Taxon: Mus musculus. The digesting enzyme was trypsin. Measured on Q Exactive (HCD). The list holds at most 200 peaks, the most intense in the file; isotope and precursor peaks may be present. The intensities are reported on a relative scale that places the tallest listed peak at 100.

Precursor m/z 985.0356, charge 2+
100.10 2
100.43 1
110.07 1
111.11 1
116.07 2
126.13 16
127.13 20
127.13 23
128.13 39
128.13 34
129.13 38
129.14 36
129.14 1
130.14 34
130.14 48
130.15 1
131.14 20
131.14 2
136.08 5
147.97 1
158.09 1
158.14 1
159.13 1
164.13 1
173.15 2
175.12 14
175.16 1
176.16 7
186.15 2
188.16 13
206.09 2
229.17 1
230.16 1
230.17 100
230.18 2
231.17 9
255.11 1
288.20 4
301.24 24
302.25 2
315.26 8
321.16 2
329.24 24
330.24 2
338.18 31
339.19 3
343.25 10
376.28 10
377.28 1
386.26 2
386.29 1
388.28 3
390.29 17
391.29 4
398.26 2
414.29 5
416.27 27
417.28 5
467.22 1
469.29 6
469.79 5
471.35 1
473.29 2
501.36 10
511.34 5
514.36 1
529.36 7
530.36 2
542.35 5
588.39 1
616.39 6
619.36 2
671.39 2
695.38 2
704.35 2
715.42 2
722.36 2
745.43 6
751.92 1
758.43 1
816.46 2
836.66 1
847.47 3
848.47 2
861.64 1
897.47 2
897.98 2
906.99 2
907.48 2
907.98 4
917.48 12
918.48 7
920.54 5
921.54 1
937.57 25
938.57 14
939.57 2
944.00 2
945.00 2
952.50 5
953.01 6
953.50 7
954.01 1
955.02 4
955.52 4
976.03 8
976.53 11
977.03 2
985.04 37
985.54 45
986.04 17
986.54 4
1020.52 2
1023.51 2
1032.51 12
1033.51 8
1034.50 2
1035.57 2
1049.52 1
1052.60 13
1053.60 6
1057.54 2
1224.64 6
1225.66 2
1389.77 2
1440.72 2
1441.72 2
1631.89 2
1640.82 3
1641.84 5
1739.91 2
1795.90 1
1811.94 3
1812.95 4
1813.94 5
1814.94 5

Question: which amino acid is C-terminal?
Arginine, i.e. R.

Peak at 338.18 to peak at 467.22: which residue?
The separation is 129.04, consistent with glutamate (E) at residue mass 129.04.

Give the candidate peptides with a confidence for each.
#1 [TMT6plex]-VSISEGDDK[TMT6plex]IEYR [99%]

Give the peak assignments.
126.13 = tag reporter; 127.13 = tag reporter; 127.13 = tag reporter; 128.13 = tag reporter; 128.13 = tag reporter; 129.13 = tag reporter; 129.14 = tag reporter; 129.14 = tag reporter; 130.14 = tag reporter; 130.14 = tag reporter; 130.15 = tag reporter; 131.14 = tag reporter; 131.14 = tag reporter; 136.08 = immonium Y; 158.09 = y1-NH3; 175.12 = y1; 230.17 = cleaved tag; 231.17 = cleaved tag M+1; 301.24 = a1; 302.25 = a1 M+1; 321.16 = y2-NH3; 329.24 = b1; 330.24 = b1 M+1; 338.18 = y2; 339.19 = y2 M+1; 388.28 = a2; 398.26 = b2-H2O; 416.27 = b2; 417.28 = b2 M+1; 467.22 = y3; 471.35 = K[TMT6plex]I internal; 473.29 = DK[TMT6plex] internal; 501.36 = a3; 511.34 = b3-H2O; 529.36 = b3; 530.36 = b3 M+1; 588.39 = a4; 616.39 = b4; 695.38 = b9^2; 715.42 = DK[TMT6plex]IE internal; 745.43 = b5; 751.92 = b10^2; 917.48 = b7; 918.48 = b7 M+1; 920.54 = y5-NH3; 921.54 = y5-NH3 M+1; 937.57 = y5; 938.57 = y5 M+1; 939.57 = y5 M+2; 976.03 = p-H2O^2; 976.53 = p-NH3^2; 977.03 = p-NH3^2 M+1; 985.04 = p^2; 985.54 = p^2 M+1; 986.04 = p^2 M+2; 986.54 = p^2 M+3; 1032.51 = b8; 1033.51 = b8 M+1; 1034.50 = b8 M+2; 1035.57 = y6-NH3; 1052.60 = y6; 1053.60 = y6 M+1; 1224.64 = y8; 1389.77 = b9; 1440.72 = y10; 1441.72 = y10 M+1; 1631.89 = b11; 1640.82 = y12; 1641.84 = y12 M+1

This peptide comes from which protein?
rRNA 2'-O-methyltransferase fibrillarin (Fbl, P35550), residues 129 to 141.

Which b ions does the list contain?
b1, b2, b3, b4, b5, b7, b8, b9, b10 and b11.